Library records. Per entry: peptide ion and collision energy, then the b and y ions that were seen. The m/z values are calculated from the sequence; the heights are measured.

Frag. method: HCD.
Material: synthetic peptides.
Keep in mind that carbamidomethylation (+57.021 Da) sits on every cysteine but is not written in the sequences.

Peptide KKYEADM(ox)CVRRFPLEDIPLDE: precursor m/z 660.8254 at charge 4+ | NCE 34
129.102 -> 601 [b2++]
148.060 -> 763 [y1+]
257.197 -> 125 [b2+]
263.087 -> 667 [y2+]
420.261 -> 24 [b3+]
473.224 -> 74 [y4+]
647.322 -> 20 [b15+++]
685.664 -> 1000 [b16+++]
723.359 -> 354 [b17+++]
735.367 -> 87 [b6+]
755.710 -> 116 [b18+++]
793.405 -> 30 [b19+++]
831.747 -> 36 [b20+++]
1027.993 -> 307 [b16++]
1084.535 -> 133 [b17++]

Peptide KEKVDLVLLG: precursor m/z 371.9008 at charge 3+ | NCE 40
189.123 -> 465 [y2+]
258.145 -> 595 [b2+]
300.671 -> 155 [b5++]
357.213 -> 469 [b6++]
386.240 -> 337 [b3+]
485.308 -> 299 [b4+]
600.335 -> 558 [b5+]
713.419 -> 1000 [b6+]
812.488 -> 527 [b7+]

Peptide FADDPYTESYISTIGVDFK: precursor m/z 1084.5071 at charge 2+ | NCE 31
147.113 -> 113 [y1+]
219.113 -> 438 [b2+]
294.181 -> 547 [y2+]
334.140 -> 243 [b3+]
409.208 -> 399 [y3+]
449.167 -> 379 [b4+]
508.277 -> 85 [y4+]
546.219 -> 113 [b5+]
565.298 -> 1000 [y5+]
678.382 -> 311 [y6+]
709.283 -> 114 [b6+]
779.430 -> 269 [y7+]
810.330 -> 67 [b7+]
860.427 -> 200 [y15++]
866.462 -> 773 [y8+]
939.373 -> 94 [b8+]
979.546 -> 499 [y9+]
1026.405 -> 52 [b9+]
1142.609 -> 315 [y10+]
1189.468 -> 57 [b10+]
1229.641 -> 636 [y11+]
1358.684 -> 396 [y12+]
1459.731 -> 569 [y13+]
1622.795 -> 154 [y14+]
1719.848 -> 291 [y15+]

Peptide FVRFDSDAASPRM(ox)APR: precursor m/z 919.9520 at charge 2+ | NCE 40
175.119 -> 201 [y1+]
247.144 -> 195 [b2+]
272.172 -> 227 [y2+]
343.209 -> 318 [y3+]
403.245 -> 365 [b3+]
550.314 -> 59 [b4+]
665.341 -> 854 [b5+]
675.333 -> 129 [b12++]
867.400 -> 1000 [b7+]
938.437 -> 97 [b8+]
1009.474 -> 104 [b9+]
1096.506 -> 216 [b10+]

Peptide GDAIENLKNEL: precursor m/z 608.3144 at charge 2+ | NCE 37
132.102 -> 167 [y1+]
173.056 -> 213 [b2+]
244.093 -> 1000 [b3+]
357.177 -> 261 [b4+]
375.187 -> 39 [y3+]
503.282 -> 249 [y4+]
616.366 -> 84 [y5+]
730.409 -> 82 [y6+]
841.441 -> 90 [b8+]
859.452 -> 114 [y7+]
955.484 -> 51 [b9+]
972.536 -> 22 [y8+]
1084.527 -> 14 [b10+]

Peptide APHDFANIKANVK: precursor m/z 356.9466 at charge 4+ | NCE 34
147.113 -> 1000 [y1+]
153.582 -> 17 [b3++]
169.097 -> 48 [b2+]
211.095 -> 31 [b4++]
216.134 -> 18 [y4++]
246.181 -> 216 [y2+]
280.182 -> 54 [y5++]
284.629 -> 24 [b5++]
306.156 -> 84 [b3+]
336.724 -> 68 [y6++]
360.224 -> 178 [y3+]
393.745 -> 86 [y7++]
419.563 -> 222 [y11+++]
421.183 -> 89 [b4+]
429.264 -> 109 [y8++]
431.261 -> 669 [y4+]
451.914 -> 62 [y12+++]
497.759 -> 48 [b9++]
502.798 -> 52 [y9++]
533.277 -> 39 [b10++]
559.356 -> 592 [y5+]
568.251 -> 209 [b5+]
628.841 -> 139 [y11++]
672.440 -> 122 [y6+]
753.331 -> 28 [b7+]
786.483 -> 77 [y7+]
857.520 -> 87 [y8+]
1004.589 -> 40 [y9+]
1119.616 -> 25 [y10+]

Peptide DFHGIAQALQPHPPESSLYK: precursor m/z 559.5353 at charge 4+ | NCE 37
147.113 -> 345 [y1+]
299.166 -> 39 [y5++]
310.176 -> 177 [y2+]
321.156 -> 48 [b6++]
400.162 -> 166 [b3+]
420.704 -> 52 [b8++]
457.183 -> 443 [b4+]
460.740 -> 216 [y8++]
529.269 -> 137 [y9++]
570.267 -> 364 [b5+]
577.796 -> 113 [y10++]
597.324 -> 56 [y5+]
641.304 -> 385 [b6+]
658.331 -> 113 [b12++]
726.367 -> 67 [y6+]
733.886 -> 78 [y13++]
769.363 -> 231 [b7+]
823.420 -> 207 [y7+]
840.400 -> 188 [b8+]
920.472 -> 1000 [y8+]
1057.531 -> 61 [y9+]
1154.584 -> 87 [y10+]

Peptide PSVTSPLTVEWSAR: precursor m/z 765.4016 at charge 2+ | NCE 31
175.119 -> 93 [y1+]
185.092 -> 322 [b2+]
246.156 -> 37 [y2+]
284.160 -> 172 [b3+]
333.188 -> 48 [y3+]
385.208 -> 126 [b4+]
472.240 -> 95 [b5+]
519.267 -> 113 [y4+]
529.785 -> 81 [y9++]
648.310 -> 77 [y5+]
747.378 -> 164 [y6+]
848.426 -> 118 [y7+]
961.510 -> 75 [y8+]
1058.563 -> 1000 [y9+]
1145.595 -> 368 [y10+]
1246.643 -> 458 [y11+]
1345.711 -> 126 [y12+]
1432.743 -> 106 [y13+]